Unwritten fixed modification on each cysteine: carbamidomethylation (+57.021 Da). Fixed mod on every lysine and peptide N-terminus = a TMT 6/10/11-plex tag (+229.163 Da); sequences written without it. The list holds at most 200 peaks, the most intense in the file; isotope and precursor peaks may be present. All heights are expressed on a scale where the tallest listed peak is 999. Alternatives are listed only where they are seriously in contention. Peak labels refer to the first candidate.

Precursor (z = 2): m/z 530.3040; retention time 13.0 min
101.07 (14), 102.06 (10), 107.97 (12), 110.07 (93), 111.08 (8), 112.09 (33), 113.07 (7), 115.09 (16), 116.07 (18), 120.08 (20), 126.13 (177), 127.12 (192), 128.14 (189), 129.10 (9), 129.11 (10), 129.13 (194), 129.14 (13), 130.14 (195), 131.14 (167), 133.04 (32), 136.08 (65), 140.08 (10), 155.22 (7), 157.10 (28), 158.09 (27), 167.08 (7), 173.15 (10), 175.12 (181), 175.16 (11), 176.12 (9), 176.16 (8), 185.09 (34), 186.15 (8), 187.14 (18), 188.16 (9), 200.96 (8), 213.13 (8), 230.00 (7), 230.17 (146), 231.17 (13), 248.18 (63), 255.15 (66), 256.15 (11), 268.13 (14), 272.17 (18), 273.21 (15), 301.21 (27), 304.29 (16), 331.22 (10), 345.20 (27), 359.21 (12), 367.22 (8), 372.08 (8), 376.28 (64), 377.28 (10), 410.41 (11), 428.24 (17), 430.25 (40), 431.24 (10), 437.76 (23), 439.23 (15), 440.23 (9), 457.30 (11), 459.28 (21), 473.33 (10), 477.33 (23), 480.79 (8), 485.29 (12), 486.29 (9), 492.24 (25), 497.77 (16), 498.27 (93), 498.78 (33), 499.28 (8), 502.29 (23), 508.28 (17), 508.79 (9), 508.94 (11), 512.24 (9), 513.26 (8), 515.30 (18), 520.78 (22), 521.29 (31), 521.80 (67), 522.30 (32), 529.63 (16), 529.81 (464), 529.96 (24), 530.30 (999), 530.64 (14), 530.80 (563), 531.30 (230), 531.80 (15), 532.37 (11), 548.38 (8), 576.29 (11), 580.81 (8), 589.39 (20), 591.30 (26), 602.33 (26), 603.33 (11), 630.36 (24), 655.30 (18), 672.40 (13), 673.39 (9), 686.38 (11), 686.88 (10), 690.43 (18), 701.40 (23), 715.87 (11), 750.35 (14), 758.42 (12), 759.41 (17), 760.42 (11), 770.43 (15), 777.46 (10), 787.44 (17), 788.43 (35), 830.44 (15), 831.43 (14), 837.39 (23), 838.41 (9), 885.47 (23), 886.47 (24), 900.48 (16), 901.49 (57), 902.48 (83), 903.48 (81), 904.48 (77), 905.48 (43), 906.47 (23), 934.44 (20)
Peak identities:
175.12	y1 +R
272.17	y2 +P
359.21	y3 +S
630.36	y6 +ATV
759.41	y7 +E
301.21	b1 +A
430.25	b2 +E
602.33	b4 +AT
701.40	b5 +V
788.43	b6 +S
158.09	y1-NH3
255.15	y2-NH3
770.43	b6-H2O
273.21	a1
521.80	precursor-NH3(2+)
530.30	precursor(2+)
102.06	imm. E
112.09	imm. R-NH3
129.11	imm. R
230.17	intact tag
126.13	tag reporter
127.12	tag reporter
128.14	tag reporter
129.13	tag reporter
129.14	tag reporter
130.14	tag reporter
131.14	tag reporter
176.12	y1 13C
231.17	intact tag 13C
256.15	y2-NH3 13C
522.30	precursor-NH3(2+) 13C
530.80	precursor(2+) 13C
531.30	precursor(2+) 13C2
531.80	precursor(2+) 13C3
603.33	b4 13C
Best candidate: AEATVSPR (99%)
Mods: only the fixed ones
Molecular formula: C42[13C]4H79N12[15N]O15
Error: +1.1 ppm
Share of listed intensity explained: 61%
Bond coverage: 6 of 7
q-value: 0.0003
Species: Rattus norvegicus
Neutral mass: 1058.593 Da
Stretches of unproven order: A3-T4

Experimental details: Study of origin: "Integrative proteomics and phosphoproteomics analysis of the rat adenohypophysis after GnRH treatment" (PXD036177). Source organism: Rattus norvegicus. Experimental condition: material: adenohypophysis; multiplexed conditions: negative control and GnRH (gonadorelin) treated. Proteins were proteolysed with trypsin. The spectra come from Q Exactive HF, and fragmentation was by HCD.